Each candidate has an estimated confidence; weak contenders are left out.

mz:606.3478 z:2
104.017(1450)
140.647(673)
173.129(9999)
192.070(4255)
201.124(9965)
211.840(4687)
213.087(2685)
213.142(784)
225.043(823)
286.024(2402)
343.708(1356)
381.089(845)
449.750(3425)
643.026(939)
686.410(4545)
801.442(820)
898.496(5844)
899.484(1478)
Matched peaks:
mz,ion
686.410,y6
343.708,y6++
801.442,y7 +D
898.496,y8 +P
449.750,y8++
201.124,b2 +SL
173.129,a2
213.087,internal PD
Sequence: SLLPDPVETLK [90%]
PTMs: none
Molecular formula: C55H94N12O18
Calculated mass: 1210.6809 Da
Cleavages seen: 4 of 10
Source protein: Thiazole synthase (thiG, O31618)
Position in protein: 107-117
Precursor neutral mass: 1210.681 Da
Order taken from the database: S1-L2, P6-K11

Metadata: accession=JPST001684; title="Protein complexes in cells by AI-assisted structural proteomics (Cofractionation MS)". The sample analysed here came from Bacillus subtilis subsp. subtilis str. 168. Sample details: strain: 168. Digestion enzyme: trypsin. For these measurements the instrument was Q Exactive.